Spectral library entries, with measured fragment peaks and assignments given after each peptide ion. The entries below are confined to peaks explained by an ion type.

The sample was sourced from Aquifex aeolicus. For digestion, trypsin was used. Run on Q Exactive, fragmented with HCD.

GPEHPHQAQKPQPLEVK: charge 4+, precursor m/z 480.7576
246.181 , 100 y2
585.361 , 77 y5
750.421 , 58 y13^2+
500.616 , 56 y13^3+
810.477 , 54 y7
235.119 , 50 int. HP
267.109 , 48 int. EH
466.754 , 47 y16^4+ isotope
155.082 , 45 b2
249.098 , 37 int. EH-18
466.504 , 35 y16^4+
340.187 , 34 int. PLE
226.119 , 32 int. PQ
491.728 , 28 b9^2+
655.294 , 28 b6
421.179 , 27 b4
624.855 , 24 y11-17^2+
393.187 , 24 a4
392.180 , 22 b7^2+
559.283 , 22 b15^3+ isotope
589.315 , 21 y15^3+
569.339 , 21 y10^2+
633.364 , 20 y11^2+
183.149 , 19 int. PL-28
546.307 , 19 y14^3+
405.741 , 17 y7^2+
515.934 , 16 b14^3+
837.922 , 16 b15^2+
201.124 , 16 int. EV-28
702.399 , 15 y12^2+ isotope
328.152 , 15 b6^2+
229.118 , 15 int. EV
500.240 , 14 int. HPHQ
624.361 , 14 y11-18^2+
468.268 , 14 y12^3+
211.143 , 13 int. PL
701.894 , 13 y12^2+
558.953 , 12 b15^3+
357.212 , 12 y6^2+
228.171 , 12 y2-18
982.450 , 12 b9
364.164 , 11 int. PEH
Assignment confidence: 0.99

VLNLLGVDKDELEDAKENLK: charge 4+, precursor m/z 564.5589
185.165 , 100 a2
851.929 , 98 y15^2+
908.471 , 79 y16^2+
341.218 , 35 int. LNL
213.159 , 34 b2
773.883 , 31 y13^2+
946.484 , 23 y8
681.691 , 22 y18^3+
817.438 , 21 y7
568.288 , 21 y15^3+
605.985 , 19 y16^3+
351.711 , 19 y6^2+
716.372 , 18 y12^2+
643.680 , 18 y17^3+
1304.650 , 15 y11 isotope
702.416 , 15 y6
965.014 , 14 y17^2+
823.425 , 13 y14^2+
327.204 , 13 b3
719.386 , 12 y19^3+
1303.639 , 12 y11
899.966 , 11 y16-17^2+
329.184 , 10 int. AKE
842.924 , 9 y15-18^2+
Assignment confidence: 0.99